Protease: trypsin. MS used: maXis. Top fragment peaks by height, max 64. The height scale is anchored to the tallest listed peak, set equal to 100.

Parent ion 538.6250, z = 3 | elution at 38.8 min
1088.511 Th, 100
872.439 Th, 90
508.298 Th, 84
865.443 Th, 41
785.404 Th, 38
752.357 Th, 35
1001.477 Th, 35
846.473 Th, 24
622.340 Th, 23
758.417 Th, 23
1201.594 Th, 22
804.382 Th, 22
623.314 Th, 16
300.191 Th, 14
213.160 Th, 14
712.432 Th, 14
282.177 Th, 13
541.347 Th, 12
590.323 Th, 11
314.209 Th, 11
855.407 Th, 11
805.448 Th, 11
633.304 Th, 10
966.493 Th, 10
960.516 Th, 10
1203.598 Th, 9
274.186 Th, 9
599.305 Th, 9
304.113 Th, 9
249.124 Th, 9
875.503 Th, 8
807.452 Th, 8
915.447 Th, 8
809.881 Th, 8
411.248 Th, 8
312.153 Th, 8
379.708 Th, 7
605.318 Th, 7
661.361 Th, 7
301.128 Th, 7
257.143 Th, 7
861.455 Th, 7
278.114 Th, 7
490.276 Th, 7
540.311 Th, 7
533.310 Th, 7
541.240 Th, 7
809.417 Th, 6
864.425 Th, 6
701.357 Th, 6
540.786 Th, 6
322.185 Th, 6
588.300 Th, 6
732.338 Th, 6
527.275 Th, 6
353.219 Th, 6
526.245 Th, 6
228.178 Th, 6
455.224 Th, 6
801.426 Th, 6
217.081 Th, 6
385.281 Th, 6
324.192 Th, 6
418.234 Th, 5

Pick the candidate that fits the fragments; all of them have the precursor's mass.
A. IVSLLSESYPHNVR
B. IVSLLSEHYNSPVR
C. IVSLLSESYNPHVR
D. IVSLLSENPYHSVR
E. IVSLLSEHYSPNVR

Result: C, IVSLLSESYNPHVR. b and y ions matched: 10 for A, 8 for B, 12 for C, 9 for D and 8 for E.

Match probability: 99%
Fragment ions: 274.186 (y2); 411.248 (y3); 508.298 (y4); 622.340 (y5); 785.404 (y6); 872.439 (y7); 1001.477 (y8); 1088.511 (y9); 1201.594 (y10); 701.357 (y12++); 213.160 (b2); 300.191 (b3); 605.318 (y5-NH3); 855.407 (y7-NH3); 282.177 (b3-H2O); 217.081 (int. SE); 278.114 (int. YN); 304.113 (int. SES); 314.209 (int. SLL)